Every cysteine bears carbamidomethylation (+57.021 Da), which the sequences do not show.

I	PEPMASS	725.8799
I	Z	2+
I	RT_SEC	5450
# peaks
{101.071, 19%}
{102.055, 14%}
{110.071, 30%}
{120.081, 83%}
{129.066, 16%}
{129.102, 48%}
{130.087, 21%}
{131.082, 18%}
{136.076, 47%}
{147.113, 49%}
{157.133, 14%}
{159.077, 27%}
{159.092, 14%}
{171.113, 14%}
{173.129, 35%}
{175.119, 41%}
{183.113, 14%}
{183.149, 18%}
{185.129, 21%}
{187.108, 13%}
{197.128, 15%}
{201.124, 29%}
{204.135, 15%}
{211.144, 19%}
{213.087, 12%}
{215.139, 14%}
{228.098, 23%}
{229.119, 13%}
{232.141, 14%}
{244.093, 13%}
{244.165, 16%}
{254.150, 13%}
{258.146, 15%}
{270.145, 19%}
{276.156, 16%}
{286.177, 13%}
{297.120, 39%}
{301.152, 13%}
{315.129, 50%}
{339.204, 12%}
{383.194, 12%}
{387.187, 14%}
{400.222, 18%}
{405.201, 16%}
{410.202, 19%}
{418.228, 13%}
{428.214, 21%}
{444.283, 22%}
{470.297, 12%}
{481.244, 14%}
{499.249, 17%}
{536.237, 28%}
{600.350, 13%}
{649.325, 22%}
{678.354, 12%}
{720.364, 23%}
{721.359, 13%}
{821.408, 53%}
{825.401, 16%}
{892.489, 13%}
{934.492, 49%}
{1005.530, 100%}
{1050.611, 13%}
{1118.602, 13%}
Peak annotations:
| m/z | ion |
|---|---|
| 147.113 | y1 |
| 276.156 | y2 |
| 405.201 | y3 |
| 536.237 | y4 |
| 649.325 | y5 |
| 720.364 | y6 |
| 821.408 | y7 |
| 934.492 | y8 |
| 1005.530 | y9 |
| 1118.602 | y10 |
| 159.077 | b2 |
| 129.102 | y1-18 |
| 130.087 | y1-17 |
| 258.146 | y2-18 |
| 387.187 | y3-18 |
| 228.098 | b3-18 |
| 315.129 | b4-18 |
| 428.214 | b5-18 |
| 499.249 | b6-18 |
| 131.082 | a2 |
| 286.177 | internal-AIT |
| 102.055 | imm. E |
Best candidate: GTSSIAITALMEEK, very high
Modified residues: none; Monoisotopic mass: 1449.7385 Da; Share of listed intensity explained: 44%; Bonds covered: 11 of 13; Source protein: E3 ubiquitin-protein ligase RBBP6 (RBBP6, Q7Z6E9); Residues: 449-462; Protein's organism: Homo sapiens; Measured neutral mass: 1449.745 Da

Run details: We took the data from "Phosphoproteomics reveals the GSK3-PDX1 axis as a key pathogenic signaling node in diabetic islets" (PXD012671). Species listed for the study: Homo sapiens and Mus musculus. Sample conditions: material: pancreatic islets. Digestion: trypsin. Spectra from Q Exactive, fragmentation method HCD.